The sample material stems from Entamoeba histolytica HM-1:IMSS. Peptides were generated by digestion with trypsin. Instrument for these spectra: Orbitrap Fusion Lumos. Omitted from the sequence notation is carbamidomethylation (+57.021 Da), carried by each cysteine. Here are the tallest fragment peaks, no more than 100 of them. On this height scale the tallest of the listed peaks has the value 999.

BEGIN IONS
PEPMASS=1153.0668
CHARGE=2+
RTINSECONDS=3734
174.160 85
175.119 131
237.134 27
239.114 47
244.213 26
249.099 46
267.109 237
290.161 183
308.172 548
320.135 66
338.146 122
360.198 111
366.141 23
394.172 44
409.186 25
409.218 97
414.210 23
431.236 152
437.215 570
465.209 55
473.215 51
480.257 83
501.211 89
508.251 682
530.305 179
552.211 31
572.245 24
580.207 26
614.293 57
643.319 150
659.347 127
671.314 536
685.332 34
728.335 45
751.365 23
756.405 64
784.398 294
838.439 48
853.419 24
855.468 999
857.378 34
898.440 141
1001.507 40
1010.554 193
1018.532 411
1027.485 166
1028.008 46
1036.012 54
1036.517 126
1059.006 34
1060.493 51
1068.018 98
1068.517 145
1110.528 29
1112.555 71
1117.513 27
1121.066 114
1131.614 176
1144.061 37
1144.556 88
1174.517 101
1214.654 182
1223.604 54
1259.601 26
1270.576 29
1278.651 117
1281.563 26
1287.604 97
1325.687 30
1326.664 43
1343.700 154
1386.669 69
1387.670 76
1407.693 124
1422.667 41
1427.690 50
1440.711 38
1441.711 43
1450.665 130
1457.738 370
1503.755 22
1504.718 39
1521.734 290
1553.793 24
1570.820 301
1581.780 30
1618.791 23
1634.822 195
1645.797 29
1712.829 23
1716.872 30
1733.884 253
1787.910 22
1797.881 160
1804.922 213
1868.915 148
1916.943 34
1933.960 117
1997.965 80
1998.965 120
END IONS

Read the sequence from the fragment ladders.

At charge 2+, a precursor m/z of 1153.0668 gives a neutral mass of 2304.119 Da.

Reading the y ions from the C-terminus, with water plus a proton (19.018) as the start:
y1 175.119: +156.101 = R
y3 360.198: +185.079 = a gap (could be A + N, or G + Q, in either order)
y4 431.236: +71.038 = A
y5 530.305: +99.069 = V
y6 659.347: +129.042 = E
y8 855.468: +196.121 = a gap (could be P + V, in either order)
y9 1018.532: +163.064 = Y
y10 1131.614: +113.082 = L/I
y11 1278.651: +147.037 = M(+15.99)
y12 1407.693: +129.042 = E
y13 1521.734: +114.041 = N
y14 1634.822: +113.088 = L/I
y15 1797.881: +163.059 = Y
y16 1868.915: +71.034 = A
y17 1997.965: +129.050 = E
Spacing between the final y ion and MH+: 307.16 = a stretch of undetermined residues

b series from the N-terminal end, starting value H+ (1.007):
b? 308.172: +307.165 = a stretch of undetermined residues
b? 437.215: +129.043 = E
b? 508.251: +71.036 = A
b? 671.314: +163.063 = Y
b? 784.398: +113.084 = L/I
b? 898.440: +114.042 = N
b? 1027.485: +129.045 = E
b? 1174.517: +147.032 = M(+15.99)
b? 1287.604: +113.087 = L/I
b? 1450.665: +163.061 = Y

Result: <307.165>EAYLNEM(ox)LY<196.121>EVA<185.079>R, incomplete where a mass is shown. L is written for L/I.

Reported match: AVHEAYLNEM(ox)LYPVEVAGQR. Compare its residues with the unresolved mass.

AVH weighs 307.164, for the gap of 307.165.
PV weighs 196.121, for the gap of 196.121.
GQ weighs 185.080, for the gap of 185.079.
Peptide mass: 2304.121 Da (calculated).

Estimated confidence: 99%
Peaks accounted for: 175.119 = y1+, 360.198 = y3+, 431.236 = y4+, 530.305 = y5+, 659.347 = y6+, 855.468 = y8+, 1018.532 = y9+, 1131.614 = y10+, 1278.651 = y11+, 1407.693 = y12+, 1521.734 = y13+, 1634.822 = y14+, 1797.881 = y15+, 1868.915 = y16+, 1997.965 = y17+, 1068.018 = y18++, 308.172 = b3+, 437.215 = b4+, 508.251 = b5+, 671.314 = b6+, 784.398 = b7+, 898.440 = b8+, 1027.485 = b9+, 1174.517 = b10+, 1287.604 = b11+, 1450.665 = b12+, 414.210 = y4-NH3+, 838.439 = y8-NH3+, 1001.507 = y9-NH3+, 1214.654 = y11-CH4SO+, 1343.700 = y12-CH4SO+, 1457.738 = y13-CH4SO+, 1504.718 = y13-NH3+, 1570.820 = y14-CH4SO+, 1733.884 = y15-CH4SO+, 1804.922 = y16-CH4SO+, 1933.960 = y17-CH4SO+, 1036.012 = y18-CH4SO++, 1059.006 = y18-H2O++, 290.161 = b3-H2O+, 1110.528 = b10-CH4SO+, 1223.604 = b11-CH4SO+, 1270.576 = b11-NH3+, 1386.669 = b12-CH4SO+, 409.218 = a4+, 480.257 = a5+, 643.319 = a6+, 756.405 = a7+, 1259.601 = a11+, 1422.667 = a12+, 1121.066 = p-CH4SO++, 1144.061 = p-H2O++, 1144.556 = p-NH3++, 237.134 = int(VH), 239.114 = int(HE-CO), 249.099 = int(HE-H2O), 267.109 = int(HE), 320.135 = int(HEA-H2O), 338.146 = int(HEA), 501.211 = int(HEAY), 1036.517 = y18-CH4SO++ M+1, 1068.517 = y18++ M+1, 1387.670 = b12-CH4SO+ M+1, 1998.965 = y17+ M+1